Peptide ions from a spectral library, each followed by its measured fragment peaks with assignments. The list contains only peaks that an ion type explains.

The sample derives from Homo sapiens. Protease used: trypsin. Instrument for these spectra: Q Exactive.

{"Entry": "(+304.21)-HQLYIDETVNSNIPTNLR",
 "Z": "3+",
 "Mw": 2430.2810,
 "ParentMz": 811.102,
 "peaks": [[110.072, 100.0, "immonium H"], [600.346, 59.0, "y5"], [285.667, 36.2, "b2++"], [342.209, 33.2, "b3++"], [175.119, 32.6, "y1"], [136.076, 28.1, "immonium Y"], [423.741, 23.5, "b4++"], [537.796, 22.3, "b6++"], [442.269, 22.2, "b1"], [1028.556, 17.7, "y9"], [305.210, 17.1, "intact tag"], [683.416, 15.1, "b3"], [570.323, 15.1, "b2"], [846.480, 13.9, "b4"], [643.835, 12.9, "b8-H2O++"], [914.502, 11.4, "y8"], [288.204, 10.3, "y2"], [101.072, 10.3, "immonium Q"], [583.322, 9.2, "y5-NH3"], [827.471, 8.3, "y7"], [959.544, 7.3, "b5"], [158.092, 4.7, "y1-NH3"], [102.056, 4.2, "immonium E"]]}
ID confidence: 0.99